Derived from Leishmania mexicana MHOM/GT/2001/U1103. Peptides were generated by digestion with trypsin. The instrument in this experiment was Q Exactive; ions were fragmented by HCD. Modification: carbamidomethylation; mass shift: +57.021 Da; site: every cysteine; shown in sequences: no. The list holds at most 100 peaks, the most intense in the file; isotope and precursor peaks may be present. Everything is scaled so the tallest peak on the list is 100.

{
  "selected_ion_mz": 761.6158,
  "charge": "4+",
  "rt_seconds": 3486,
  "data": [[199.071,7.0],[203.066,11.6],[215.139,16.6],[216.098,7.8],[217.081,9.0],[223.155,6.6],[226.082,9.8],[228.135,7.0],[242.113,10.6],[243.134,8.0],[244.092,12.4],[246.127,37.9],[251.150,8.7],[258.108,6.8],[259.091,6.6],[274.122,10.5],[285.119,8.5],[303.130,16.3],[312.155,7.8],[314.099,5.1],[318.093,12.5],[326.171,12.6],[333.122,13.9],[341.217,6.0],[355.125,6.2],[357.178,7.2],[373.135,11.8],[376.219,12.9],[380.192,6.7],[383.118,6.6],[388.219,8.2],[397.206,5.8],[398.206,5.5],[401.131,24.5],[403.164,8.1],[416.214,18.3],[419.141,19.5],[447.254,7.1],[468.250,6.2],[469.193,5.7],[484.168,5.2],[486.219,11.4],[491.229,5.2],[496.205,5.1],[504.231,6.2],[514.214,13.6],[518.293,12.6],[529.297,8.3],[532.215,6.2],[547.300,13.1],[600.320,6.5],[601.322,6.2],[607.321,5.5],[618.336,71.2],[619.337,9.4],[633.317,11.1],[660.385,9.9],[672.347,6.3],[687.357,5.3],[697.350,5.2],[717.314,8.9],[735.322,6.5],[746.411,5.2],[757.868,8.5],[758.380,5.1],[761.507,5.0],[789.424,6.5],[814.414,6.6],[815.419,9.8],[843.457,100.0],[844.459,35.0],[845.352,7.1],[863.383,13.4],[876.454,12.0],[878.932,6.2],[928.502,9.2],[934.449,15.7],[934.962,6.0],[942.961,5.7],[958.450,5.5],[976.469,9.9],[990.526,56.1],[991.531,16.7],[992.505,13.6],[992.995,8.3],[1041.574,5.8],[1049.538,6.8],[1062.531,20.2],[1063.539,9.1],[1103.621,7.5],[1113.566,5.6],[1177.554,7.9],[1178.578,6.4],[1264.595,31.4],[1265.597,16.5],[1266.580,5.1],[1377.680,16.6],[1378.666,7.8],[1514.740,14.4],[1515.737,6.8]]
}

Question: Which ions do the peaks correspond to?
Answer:
- 333.122: b3+
- 660.385: y5+
- 757.868: y12++
- 789.424: y6+
- 814.414: y13++
- 876.454: y7+
- 878.932: y14++
- 934.449: y15-NH3++
- 942.961: y15++
- 992.505: y16++
- 1062.531: y8+
- 1063.539: y8+ iso1
- 1113.566: y18++
- 1177.554: y9+
- 1264.595: y10+
- 1265.597: y10+ iso1
- 1377.680: y11+
- 1514.740: y12+
- 1515.737: y12+ iso1

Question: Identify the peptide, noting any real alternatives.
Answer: TACLENEELVQELHISDWSETQRQK - 99%
Probable co-eluting peptide: SDDTLFPLDAATGAK, 2+, precursor 761.38. Ions: b2+ 203.066, b3+ 318.093, y4+ 376.219, b4+ 419.141, y5+ 447.254, y6+ 518.293, y7+ 633.317, y9+ 843.457, y10+ 990.526